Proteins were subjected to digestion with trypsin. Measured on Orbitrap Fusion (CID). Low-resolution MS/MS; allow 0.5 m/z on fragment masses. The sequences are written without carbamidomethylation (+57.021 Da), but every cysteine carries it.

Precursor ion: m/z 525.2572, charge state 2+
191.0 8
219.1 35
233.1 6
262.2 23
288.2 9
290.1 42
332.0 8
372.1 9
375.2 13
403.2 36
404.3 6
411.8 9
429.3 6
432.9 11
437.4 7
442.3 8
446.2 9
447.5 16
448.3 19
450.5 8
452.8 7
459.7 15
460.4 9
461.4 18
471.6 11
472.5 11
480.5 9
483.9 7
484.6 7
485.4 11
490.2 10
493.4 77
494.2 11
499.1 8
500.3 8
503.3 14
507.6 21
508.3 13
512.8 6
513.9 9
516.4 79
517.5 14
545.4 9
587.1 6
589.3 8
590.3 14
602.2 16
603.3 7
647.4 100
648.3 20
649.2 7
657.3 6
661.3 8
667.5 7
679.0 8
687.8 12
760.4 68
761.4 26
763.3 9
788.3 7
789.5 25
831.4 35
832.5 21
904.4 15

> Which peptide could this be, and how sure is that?
M(ox)AALGEENAK - high, 99%

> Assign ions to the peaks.
647.4 (y6), 516.4 (p-H2O(2+)), 760.4 (y7), 290.1 (b3), 403.2 (b4), 219.1 (b2), 831.4 (y8), 761.4 (y7 13C), 262.2 (a3), 648.3 (y6 13C), 590.3 (y5), 375.2 (a4), 191.0 (a2), 589.3 (b6), 442.3 (b5-H2O), 404.3 (b4 13C)